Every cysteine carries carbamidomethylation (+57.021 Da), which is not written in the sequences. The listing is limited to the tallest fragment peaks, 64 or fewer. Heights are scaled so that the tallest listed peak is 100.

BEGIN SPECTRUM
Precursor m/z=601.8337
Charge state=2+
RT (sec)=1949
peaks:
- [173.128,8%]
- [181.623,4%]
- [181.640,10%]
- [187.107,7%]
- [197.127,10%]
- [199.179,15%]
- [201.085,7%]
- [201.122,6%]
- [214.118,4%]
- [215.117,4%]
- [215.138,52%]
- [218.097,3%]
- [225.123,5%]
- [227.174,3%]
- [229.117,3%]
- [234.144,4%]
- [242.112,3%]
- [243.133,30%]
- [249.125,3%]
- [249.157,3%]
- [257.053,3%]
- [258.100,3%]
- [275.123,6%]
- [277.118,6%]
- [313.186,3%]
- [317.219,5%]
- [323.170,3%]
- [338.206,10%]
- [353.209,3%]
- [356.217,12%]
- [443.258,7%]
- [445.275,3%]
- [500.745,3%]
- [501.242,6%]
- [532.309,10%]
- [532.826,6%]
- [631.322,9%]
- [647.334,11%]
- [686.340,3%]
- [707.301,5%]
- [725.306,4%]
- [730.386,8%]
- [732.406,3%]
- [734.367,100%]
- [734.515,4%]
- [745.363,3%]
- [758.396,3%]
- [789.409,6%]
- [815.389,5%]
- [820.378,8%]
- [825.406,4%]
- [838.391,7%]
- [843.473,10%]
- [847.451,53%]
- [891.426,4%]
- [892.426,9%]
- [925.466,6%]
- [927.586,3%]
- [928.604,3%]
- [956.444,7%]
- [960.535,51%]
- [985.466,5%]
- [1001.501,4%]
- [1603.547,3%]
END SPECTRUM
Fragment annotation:
173.128 IS-CO internal
199.179 IL-CO internal
201.122 IS internal
215.138 a2
225.123 b2-H2O
227.174 IL internal
243.133 b2
317.219 y3
338.206 b3-H2O
356.217 b3
445.275 y4
532.309 y5
647.334 y6
734.367 y7
758.396 b7
847.451 y8
925.466 b9-H2O
960.535 y9
Candidate peptides:
1) EILISDSQGLK, probability 0.99
Modified residues: none
Chemical formula: C52H91N13O19
Calculated mass: 1201.6554 Da
Mass error: -2.1 ppm
Explained intensity: 63%
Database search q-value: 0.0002
Specificity: one end was not made by the enzyme

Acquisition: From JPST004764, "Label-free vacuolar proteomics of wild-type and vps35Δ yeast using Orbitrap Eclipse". Material from Saccharomyces cerevisiae was analysed. Conditions of this sample: strain: BY4741; material: isolated vacuoles; genotype: vps35 deletion; time: stationary phase. Digested with trypsin. Precursors were fragmented using HCD; instrument: Orbitrap Eclipse.